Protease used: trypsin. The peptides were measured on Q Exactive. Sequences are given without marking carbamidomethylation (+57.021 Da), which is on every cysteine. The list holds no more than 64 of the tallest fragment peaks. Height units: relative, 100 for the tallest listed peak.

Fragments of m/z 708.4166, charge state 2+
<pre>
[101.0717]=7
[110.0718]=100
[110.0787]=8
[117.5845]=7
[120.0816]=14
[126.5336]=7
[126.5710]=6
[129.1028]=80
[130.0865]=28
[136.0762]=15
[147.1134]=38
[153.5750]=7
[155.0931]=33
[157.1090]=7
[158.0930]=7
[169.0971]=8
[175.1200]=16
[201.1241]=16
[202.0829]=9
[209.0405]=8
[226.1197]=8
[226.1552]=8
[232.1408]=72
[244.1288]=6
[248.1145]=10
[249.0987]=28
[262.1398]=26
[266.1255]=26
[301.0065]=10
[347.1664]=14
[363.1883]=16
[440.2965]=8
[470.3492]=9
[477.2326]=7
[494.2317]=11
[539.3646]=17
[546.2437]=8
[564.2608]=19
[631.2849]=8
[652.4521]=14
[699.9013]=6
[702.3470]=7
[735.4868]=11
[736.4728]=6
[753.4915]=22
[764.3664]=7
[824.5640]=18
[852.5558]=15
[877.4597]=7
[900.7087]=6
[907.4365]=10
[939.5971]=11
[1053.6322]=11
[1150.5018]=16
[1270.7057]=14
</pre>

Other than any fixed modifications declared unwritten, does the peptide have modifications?
No, none.

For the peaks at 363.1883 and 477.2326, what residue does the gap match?
Gap of 114.0443 observed, consistent with residue mass 114.0429 for asparagine (N).

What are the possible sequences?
{"RAIVVLTVSNTDK": 0.99}

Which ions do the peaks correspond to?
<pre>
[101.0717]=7 [none]
[110.0718]=100 [none]
[110.0787]=8 [none]
[117.5845]=7 [none]
[120.0816]=14 [none]
[126.5336]=7 [none]
[126.5710]=6 [none]
[129.1028]=80 [y1-H2O]
[130.0865]=28 [y1-NH3]
[136.0762]=15 [none]
[147.1134]=38 [y1]
[153.5750]=7 [none]
[155.0931]=33 [none]
[157.1090]=7 [none]
[158.0930]=7 [none]
[169.0971]=8 [none]
[175.1200]=16 [none]
[201.1241]=16 [none]
[202.0829]=9 [none]
[209.0405]=8 [none]
[226.1197]=8 [none]
[226.1552]=8 [none]
[232.1408]=72 [none]
[244.1288]=6 [y2-H2O]
[248.1145]=10 [none]
[249.0987]=28 [none]
[262.1398]=26 [y2]
[266.1255]=26 [none]
[301.0065]=10 [none]
[347.1664]=14 [none]
[363.1883]=16 [y3]
[440.2965]=8 [b4]
[470.3492]=9 [none]
[477.2326]=7 [y4]
[494.2317]=11 [none]
[539.3646]=17 [b5]
[546.2437]=8 [y5-H2O]
[564.2608]=19 [y5]
[631.2849]=8 [none]
[652.4521]=14 [b6]
[699.9013]=6 [precursor-NH3^2]
[702.3470]=7 [none]
[735.4868]=11 [b7-H2O]
[736.4728]=6 [b7-NH3]
[753.4915]=22 [b7]
[764.3664]=7 [y7]
[824.5640]=18 [a8]
[852.5558]=15 [b8]
[877.4597]=7 [y8]
[900.7087]=6 [none]
[907.4365]=10 [none]
[939.5971]=11 [b9]
[1053.6322]=11 [b10]
[1150.5018]=16 [none]
[1270.7057]=14 [none]
</pre>

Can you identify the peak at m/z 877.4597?
Ion: y8. m/z: 877.4597. Corresponds to the last 8 residues (LTVSNTDK), charge 1+.

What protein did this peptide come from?
ACT domain-containing protein (NITMOv2_2302, A0A0K2GCP3), residues 111 to 123.

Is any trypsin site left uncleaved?
The missed-cleavage count is 1, with no cut after R1.

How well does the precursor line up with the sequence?
Theory gives m/z 708.4145; the error is then +3.0 ppm.